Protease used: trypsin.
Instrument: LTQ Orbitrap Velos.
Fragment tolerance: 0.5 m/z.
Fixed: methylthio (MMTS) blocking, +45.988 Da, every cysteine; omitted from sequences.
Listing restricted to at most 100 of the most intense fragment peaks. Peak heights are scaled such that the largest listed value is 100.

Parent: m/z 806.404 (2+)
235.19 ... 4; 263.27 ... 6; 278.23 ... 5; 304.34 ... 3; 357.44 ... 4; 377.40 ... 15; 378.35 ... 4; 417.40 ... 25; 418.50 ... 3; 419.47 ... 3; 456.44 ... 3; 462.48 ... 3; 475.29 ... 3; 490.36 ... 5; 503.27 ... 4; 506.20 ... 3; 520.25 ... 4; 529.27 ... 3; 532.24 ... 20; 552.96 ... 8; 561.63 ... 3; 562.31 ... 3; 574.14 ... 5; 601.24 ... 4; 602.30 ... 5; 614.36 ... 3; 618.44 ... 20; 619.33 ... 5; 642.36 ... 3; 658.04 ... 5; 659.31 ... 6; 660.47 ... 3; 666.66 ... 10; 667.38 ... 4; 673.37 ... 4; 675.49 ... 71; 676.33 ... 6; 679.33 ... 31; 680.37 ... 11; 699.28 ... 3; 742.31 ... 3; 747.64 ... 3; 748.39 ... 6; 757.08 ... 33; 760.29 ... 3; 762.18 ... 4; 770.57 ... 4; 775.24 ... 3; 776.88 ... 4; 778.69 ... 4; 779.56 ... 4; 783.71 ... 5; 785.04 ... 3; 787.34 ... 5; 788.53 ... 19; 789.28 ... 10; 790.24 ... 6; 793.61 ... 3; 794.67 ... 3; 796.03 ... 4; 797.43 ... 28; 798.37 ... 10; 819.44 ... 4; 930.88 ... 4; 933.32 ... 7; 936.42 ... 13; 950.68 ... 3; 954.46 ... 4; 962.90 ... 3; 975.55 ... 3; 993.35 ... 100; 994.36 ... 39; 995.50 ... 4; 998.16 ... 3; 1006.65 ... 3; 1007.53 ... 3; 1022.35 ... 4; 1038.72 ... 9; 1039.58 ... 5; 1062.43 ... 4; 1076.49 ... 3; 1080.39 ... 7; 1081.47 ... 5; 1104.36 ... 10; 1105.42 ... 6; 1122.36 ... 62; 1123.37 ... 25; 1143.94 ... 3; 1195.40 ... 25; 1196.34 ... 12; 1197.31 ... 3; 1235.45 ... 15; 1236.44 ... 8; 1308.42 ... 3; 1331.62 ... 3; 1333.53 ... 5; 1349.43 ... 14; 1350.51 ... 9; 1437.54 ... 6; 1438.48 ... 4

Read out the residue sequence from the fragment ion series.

The 2+ precursor at m/z 806.404 corresponds to a neutral mass of 1610.793 Da.

y series, C-terminal residue first, counted from water plus a proton (19.018):
y(n) 417.40: +398.38 = a gap, not read here
y(n) 532.24: +114.84 = D
y(n) 679.33: +147.09 = F
y(n) 936.42: +257.09 = a gap consistent with A + W, or E + K/Q, or R + T
y(n) 993.35: +56.93 = G
y(n) 1122.36: +129.01 = E
y(n) 1235.45: +113.09 = L/I
y(n) 1349.43: +113.98 = N
What is left from the last y ion to MH+: 262.37 = a gap, not read here

b series, N-terminal residue first, counted from a proton (1.007):
b(n) 490.36: +489.35 = a gap, not read here
b(n) 933.32: +442.96 = a gap, not read here
b(n) 1080.39: +147.07 = F
b(n) 1195.40: +115.01 = D
b(n) 1308.42: +113.02 = L/I
b(n) 1437.54: +129.12 = E
Remaining mass between the last b ion and MH+ - H2O: 156.25 = R

Putting the steps together: [262.37]NLEG[257.09]FDLER. This is not a full sequence. Each L may be isoleucine.

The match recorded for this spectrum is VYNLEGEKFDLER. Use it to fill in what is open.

VY accounts for the 262.37 gap (calc. 262.132).
EK accounts for the 257.09 gap (calc. 257.138).
The peptide's calculated mass is 1610.794 Da.

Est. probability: 0.99
Fragment ions:
mz,ion
417.40,y3
532.24,y4
679.33,y5
936.42,y7
993.35,y8
1122.36,y9
1235.45,y10
618.44,y10^2
1349.43,y11
675.49,y11^2
757.08,y12^2
490.36,b4
933.32,b8
1080.39,b9
1195.40,b10
1308.42,b11
1437.54,b12
789.28,y6-H2O
1104.36,y9-H2O
1331.62,y11-H2O
601.24,b5-H2O
602.30,b5-NH3
787.34,b7-H2O
1062.43,b9-H2O
235.19,a2
797.43,parent-H2O^2
418.50,y3 isotope
680.37,y5 isotope
994.36,y8 isotope
1081.47,b9 isotope
1123.37,y9 isotope
1196.34,b10 isotope
1236.44,y10 isotope
1350.51,y11 isotope
1438.48,b12 isotope